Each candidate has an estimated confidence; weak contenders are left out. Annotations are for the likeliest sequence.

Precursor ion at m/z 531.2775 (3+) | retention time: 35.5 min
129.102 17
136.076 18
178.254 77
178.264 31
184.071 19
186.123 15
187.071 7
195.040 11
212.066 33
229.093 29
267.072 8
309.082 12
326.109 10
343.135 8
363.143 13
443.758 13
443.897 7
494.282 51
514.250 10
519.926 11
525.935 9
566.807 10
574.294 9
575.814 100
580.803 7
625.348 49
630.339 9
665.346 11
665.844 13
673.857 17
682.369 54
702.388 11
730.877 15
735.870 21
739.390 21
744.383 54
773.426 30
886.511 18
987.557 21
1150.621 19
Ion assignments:
y5: 574.294
y6: 702.388
y7: 773.426
y8: 886.511
y8 2+: 443.758
y9: 987.557
y9 2+: 494.282
y10: 1150.621
y10 2+: 575.814
y11 2+: 625.348
y12 2+: 682.369
y13 2+: 739.390
b2: 229.093
b3: 343.135
y2-H2O: 187.071
y10-H2O 2+: 566.807
y12-NH3 2+: 673.857
y13-NH3 2+: 730.877
b2-NH3: 212.066
b3-NH3: 326.109
immonium Y: 136.076
Candidate peptides:
* NNNVYTIAKRNVEG (confident)
Calculated mass: 1590.8114 Da; Mass error: -0.5 ppm; Explained intensity: 60%; Backbone bonds with an ion: 9 of 13; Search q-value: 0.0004; Observed mass: 1590.811 Da; Order not fixed by the main ion series: R10-G14

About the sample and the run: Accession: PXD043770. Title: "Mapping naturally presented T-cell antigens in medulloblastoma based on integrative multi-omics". Sampled organism(s): Homo sapiens. Immunopeptidomics atlas of medulloblastoma: HLA class I and class II peptides were immunoprecipitated from tumors of patients and sequenced by LC-MS/MS to find tumor-associated antigens, compared against a benign immunopeptidome database and integrated with transcriptomic and epigenetic data. Each tumor gives HLA class I and, for some, class II eluates, often with repeated injections. Sample conditions: material: brain tumor tissue; clinical group: medulloblastoma; extract: HLA class II immunoprecipitation (Tü39 and L243). Undigested sample; no protease applied. Setup: Orbitrap Fusion Lumos, HCD.